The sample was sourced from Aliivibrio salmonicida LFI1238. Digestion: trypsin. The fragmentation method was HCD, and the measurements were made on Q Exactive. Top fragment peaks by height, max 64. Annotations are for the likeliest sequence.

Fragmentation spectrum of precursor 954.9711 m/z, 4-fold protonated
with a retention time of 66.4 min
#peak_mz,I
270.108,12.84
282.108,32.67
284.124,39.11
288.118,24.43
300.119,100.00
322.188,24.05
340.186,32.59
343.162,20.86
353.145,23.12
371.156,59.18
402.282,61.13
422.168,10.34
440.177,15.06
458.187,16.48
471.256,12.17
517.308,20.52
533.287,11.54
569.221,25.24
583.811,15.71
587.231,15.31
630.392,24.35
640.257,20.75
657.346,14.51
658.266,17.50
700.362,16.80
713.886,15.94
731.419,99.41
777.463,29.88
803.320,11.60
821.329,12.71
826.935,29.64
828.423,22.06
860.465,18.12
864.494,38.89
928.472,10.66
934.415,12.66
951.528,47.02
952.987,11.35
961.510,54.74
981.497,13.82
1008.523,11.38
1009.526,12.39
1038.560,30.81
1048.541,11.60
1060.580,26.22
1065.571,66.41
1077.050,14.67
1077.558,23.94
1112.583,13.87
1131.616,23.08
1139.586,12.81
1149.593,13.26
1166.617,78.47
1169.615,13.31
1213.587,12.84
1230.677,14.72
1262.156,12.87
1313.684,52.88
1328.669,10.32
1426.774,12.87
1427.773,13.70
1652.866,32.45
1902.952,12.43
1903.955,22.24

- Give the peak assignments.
  402.28 (y3 +KVR), 517.31 (y4 +D), 630.39 (y5 +I), 777.46 (y6 +F), 864.49 (y7 +S), 951.53 (y8 +S), 1065.57 (y9 +N), 533.29 (y9²⁺), 1166.62 (y10 +T), 583.81 (y10²⁺), 1313.68 (y11 +F), 657.35 (y11²⁺), 1426.77 (y12 +L), 713.89 (y12²⁺), 1652.87 (y14 +PE), 826.94 (y14²⁺), 1902.95 (y16 +SY), 1008.52 (y17²⁺ +I), 1077.05 (y18²⁺ +H), 1112.58 (y19²⁺ +A), 1262.16 (y21²⁺ +WL), 1077.56 (y27³⁺), 300.12 (b3 +SPD), 371.16 (b4 +A), 458.19 (b5 +S), 587.23 (b6 +E), 658.27 (b7 +A), 821.33 (b8 +Y), 934.42 (b9 +L), 1048.54 (y9-NH3), 282.11 (b3-H2O), 353.15 (b4-H2O), 440.18 (b5-H2O), 569.22 (b6-H2O), 640.26 (b7-H2O), 803.32 (b8-H2O), 343.16 (a4), 270.11 (int. ASE-H2O), 284.12 (int. PDA), 288.12 (int. ASE), 322.19 (int. LAH), 340.19 (int. PEL), 1427.77 (y12 isotope), 1903.96 (y16 isotope)

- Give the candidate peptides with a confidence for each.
  SPDASEAYLTMQWLAHISYPELFTNSSFIDKVR (prob. 99%)

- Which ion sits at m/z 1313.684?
  That peak, m/z 1313.684, is y11: the last 11 residues (FTNSSFIDKVR), charge 1+.